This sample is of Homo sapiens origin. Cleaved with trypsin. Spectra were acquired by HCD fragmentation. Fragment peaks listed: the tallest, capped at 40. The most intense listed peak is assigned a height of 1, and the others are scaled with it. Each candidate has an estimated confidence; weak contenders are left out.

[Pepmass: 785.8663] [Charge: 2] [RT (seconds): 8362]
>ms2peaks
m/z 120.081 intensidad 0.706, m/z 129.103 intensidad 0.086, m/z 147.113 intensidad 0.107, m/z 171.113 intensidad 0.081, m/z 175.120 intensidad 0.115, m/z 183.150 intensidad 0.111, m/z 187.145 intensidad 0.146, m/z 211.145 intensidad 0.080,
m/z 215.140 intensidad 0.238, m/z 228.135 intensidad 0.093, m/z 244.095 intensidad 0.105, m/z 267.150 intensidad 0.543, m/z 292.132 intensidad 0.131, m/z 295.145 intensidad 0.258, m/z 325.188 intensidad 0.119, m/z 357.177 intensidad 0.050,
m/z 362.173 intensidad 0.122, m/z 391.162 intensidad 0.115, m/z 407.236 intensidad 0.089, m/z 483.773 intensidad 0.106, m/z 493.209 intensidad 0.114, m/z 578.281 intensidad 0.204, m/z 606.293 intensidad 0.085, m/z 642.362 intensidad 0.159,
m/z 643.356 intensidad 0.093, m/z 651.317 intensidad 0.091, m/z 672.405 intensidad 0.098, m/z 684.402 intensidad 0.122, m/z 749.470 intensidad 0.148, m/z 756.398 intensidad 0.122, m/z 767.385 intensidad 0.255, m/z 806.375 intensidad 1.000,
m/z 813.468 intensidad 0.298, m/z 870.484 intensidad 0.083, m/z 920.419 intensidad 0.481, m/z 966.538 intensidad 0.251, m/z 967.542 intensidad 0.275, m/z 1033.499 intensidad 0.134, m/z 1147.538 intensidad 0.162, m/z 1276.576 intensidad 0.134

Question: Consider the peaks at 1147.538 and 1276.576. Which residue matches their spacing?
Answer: They sit 129.038 apart, and that matches glutamate (E) (residue mass 129.043).

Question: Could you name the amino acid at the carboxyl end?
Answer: Lysine, written K.

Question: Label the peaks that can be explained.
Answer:
  120.081 imm. F
  129.103 y1-H2O
  147.113 y1
  228.135 int NL
  244.095 int EN
  267.150 a2
  295.145 b2
  325.188 int LNP
  357.177 int ENL
  391.162 int FEN
  578.281 y6
  651.317 b5
  806.375 y8
  920.419 y9
  1033.499 y10
  1147.538 y11
  1276.576 y12

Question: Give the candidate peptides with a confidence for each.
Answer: FFENLNPMGSASEK (confidence 99%)

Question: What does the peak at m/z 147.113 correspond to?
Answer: The peak at m/z 147.113 belongs to y1, i.e. the last residue (K), charge 1+.

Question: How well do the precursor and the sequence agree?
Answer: From the calculated m/z, 785.8639, an error of +3.0 ppm follows.

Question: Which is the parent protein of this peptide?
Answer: Son of sevenless homolog 2 (SOS2, Q07890), residues 988 to 1001.